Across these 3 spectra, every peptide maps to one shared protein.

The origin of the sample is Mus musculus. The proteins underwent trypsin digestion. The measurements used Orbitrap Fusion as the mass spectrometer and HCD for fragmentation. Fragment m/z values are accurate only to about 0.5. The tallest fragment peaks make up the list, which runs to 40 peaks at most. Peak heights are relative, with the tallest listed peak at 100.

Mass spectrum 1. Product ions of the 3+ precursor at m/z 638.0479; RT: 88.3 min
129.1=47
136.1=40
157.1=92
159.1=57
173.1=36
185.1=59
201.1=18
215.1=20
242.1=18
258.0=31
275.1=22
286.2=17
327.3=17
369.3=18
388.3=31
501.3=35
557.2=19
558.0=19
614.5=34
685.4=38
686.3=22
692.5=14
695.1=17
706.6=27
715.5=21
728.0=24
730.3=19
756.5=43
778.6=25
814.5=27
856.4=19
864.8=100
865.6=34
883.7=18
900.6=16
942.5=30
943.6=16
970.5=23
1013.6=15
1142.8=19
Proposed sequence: AITATALKEAWAAIILQK
How sure: 0.99
Marked peaks: 129.1 y1-H2O; 157.1 a2; 159.1 immonium W; 185.1 b2; 258.0 a3 or y2-NH3; 275.1 y2; 286.2 b3; 388.3 y3; 501.3 y4; 614.5 y5 or b12++; 685.4 y6; 686.3 y6 isotope; 692.5 y12++; 706.6 b14++; 728.0 y13++; 756.5 y7; 778.6 y14++; 864.8 y16++; 883.7 b17++; 942.5 y8; 943.6 y8 isotope; 970.5 b10; 1013.6 y9

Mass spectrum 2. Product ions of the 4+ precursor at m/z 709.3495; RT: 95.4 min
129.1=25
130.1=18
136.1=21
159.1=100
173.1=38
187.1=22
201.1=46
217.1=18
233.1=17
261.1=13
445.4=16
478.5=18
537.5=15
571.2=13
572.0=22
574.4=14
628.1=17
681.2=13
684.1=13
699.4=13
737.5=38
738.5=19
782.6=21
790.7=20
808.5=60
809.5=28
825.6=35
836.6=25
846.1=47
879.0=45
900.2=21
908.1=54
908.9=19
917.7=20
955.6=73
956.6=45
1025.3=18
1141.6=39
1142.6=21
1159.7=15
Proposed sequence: LSVEDLEHLNEDGELWFAYEGLKK
How sure: 0.99
Marked peaks: 129.1 y1-H2O; 136.1 immonium Y; 159.1 immonium W; 173.1 a2; 201.1 b2; 445.4 y4; 478.5 y8++; 574.4 y5; 628.1 y10++; 737.5 y6; 738.5 y6 isotope; 808.5 y7; 809.5 y7 isotope; 846.1 y21+++; 879.0 y22+++; 900.2 y15++; 908.1 y23+++; 955.6 y8; 1025.3 y17++; 1141.6 y9; 1142.6 y9 isotope

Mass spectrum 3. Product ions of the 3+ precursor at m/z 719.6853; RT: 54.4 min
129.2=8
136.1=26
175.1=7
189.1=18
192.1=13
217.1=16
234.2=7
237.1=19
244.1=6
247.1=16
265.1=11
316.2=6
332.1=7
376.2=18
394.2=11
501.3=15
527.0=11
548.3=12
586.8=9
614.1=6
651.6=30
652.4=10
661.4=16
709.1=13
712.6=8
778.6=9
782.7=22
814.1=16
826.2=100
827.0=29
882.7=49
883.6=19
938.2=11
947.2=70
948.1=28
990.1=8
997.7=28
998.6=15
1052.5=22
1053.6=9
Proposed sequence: YTEISFDERNQIIGANMR
How sure: 0.99
Marked peaks: 136.1 immonium Y; 175.1 y1; 237.1 a2; 247.1 b2-H2O; 265.1 b2; 376.2 b3-H2O; 394.2 b3; 548.3 y5; 586.8 y10++; 651.6 y11++; 661.4 y6; 709.1 y12++; 782.7 y13++; 826.2 y14++; 882.7 y15++; 938.2 y16-H2O++; 947.2 y16++; 997.7 y17++

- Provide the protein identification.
  Unconventional myosin-Va (Myo5c, E9Q1F5).